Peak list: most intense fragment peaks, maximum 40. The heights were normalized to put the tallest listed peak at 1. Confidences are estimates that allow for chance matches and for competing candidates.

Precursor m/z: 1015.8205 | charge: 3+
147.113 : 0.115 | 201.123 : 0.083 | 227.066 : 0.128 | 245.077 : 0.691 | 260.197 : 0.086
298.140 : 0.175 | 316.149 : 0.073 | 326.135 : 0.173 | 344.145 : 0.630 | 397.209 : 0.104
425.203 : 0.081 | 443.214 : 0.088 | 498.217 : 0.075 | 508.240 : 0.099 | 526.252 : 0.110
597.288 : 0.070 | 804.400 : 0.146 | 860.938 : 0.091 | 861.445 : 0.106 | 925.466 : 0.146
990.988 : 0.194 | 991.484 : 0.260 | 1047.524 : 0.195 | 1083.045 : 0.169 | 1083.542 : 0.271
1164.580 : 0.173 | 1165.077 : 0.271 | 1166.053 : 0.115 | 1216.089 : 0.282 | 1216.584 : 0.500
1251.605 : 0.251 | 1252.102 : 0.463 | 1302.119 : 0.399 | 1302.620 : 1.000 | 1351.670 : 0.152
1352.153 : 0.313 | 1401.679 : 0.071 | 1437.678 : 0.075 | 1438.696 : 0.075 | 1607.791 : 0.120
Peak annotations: {"y1 +K": 147.113, "y2 +L": 260.197, "y12": 1437.678, "y14 +GI": 1607.791, "y14++": 804.400, "y15++ +L": 860.938, "y16++ +E": 925.466, "y17++ +M": 990.988, "y18++ +L": 1047.524, "y19++ +A": 1083.045, "y20++ +Y": 1164.580, "y21++ +C": 1216.089, "y22++ +A": 1251.605, "y23++ +T": 1302.119, "y24++ +V": 1351.670, "b2 +ED": 245.077, "b3 +V": 344.145, "b4 +V": 443.214, "b2-H2O": 227.066, "b3-H2O": 326.135, "b4-H2O": 425.203, "b5-H2O": 526.252, "b6-H2O": 597.288, "a3": 316.149, "internal-VT": 201.123, "y15++ iso1": 861.445, "y17++ iso1": 991.484, "y19++ iso1": 1083.542, "y20++ iso1": 1165.077, "y21++ iso1": 1216.584, "y22++ iso1": 1252.102, "y23++ iso1": 1302.620}
Best match: EDVVTACYALMELGIQECTRCEQSLLK
Conf.: 0.99
Modified residues: none
Cleavages seen: 15 of 26
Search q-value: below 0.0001
Protein: Neurochondrin (Ncdn, Q9Z0E0)
Residues: 331-357
Protein's organism: Mus musculus
Precursor neutral mass: 3044.440 Da
Order taken from the database: E1-D2, G14-I15, Q16-L25

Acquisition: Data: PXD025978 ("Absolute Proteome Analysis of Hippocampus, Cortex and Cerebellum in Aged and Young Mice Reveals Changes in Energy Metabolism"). Species sampled: Mus musculus. Experimental condition: strain: C57BL/10J; extract: SDS lysate, MED FASP LysC and trypsin digest. The digesting enzyme was trypsin. For these measurements the instrument was Q Exactive HF and fragmentation was done by HCD.